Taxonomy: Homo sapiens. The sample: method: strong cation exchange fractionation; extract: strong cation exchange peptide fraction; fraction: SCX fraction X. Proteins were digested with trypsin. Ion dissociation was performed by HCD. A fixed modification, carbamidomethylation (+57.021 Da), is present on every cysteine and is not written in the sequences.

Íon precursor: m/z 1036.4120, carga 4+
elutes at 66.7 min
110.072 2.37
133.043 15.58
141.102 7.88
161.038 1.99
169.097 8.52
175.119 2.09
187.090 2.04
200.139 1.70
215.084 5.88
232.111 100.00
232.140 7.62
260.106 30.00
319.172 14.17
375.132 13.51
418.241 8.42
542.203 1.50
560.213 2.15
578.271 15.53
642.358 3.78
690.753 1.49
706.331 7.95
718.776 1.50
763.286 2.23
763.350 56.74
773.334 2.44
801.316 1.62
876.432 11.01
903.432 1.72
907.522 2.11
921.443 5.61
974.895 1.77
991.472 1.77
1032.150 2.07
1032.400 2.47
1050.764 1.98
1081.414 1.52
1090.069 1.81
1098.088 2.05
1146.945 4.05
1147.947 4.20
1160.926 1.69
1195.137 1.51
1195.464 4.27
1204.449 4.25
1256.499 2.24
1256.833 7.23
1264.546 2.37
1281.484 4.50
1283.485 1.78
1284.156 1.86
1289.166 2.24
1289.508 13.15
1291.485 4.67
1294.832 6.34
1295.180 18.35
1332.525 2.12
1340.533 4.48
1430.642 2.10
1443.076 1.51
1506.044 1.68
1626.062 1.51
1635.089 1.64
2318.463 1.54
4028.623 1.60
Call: CVDGQCICHEGFTGLDCGQHSCPSDCNNLGQCVSGR via the M+1 peak, good, 90%
Monoisotopic mass: 4140.6118 Da; Intensity explained: 73%; Protein match: Tenascin (TNC, P24821); Observed mass: 4141.619 Da (M+1 peak)
Assigned peaks: 110.07: Imm-H, 133.04: a1, 175.12: y1, 232.11: a2, 232.14: y2, 260.11: b2, 319.17: y3, 375.13: b3, 418.24: y4, 542.20: b5-18, 560.21: b5, 578.27: y5, 706.33: y6, 763.35: y7, 773.33: y14-18(2+), 876.43: y8, 1146.95: y20(2+), 1195.46: y21-18(2+), 1204.45: y21(2+), 1256.50: y33(3+), 1256.83: y33(3+) isotope, 1264.55: y11, 1289.51: y23(2+), 1294.83: y34(3+)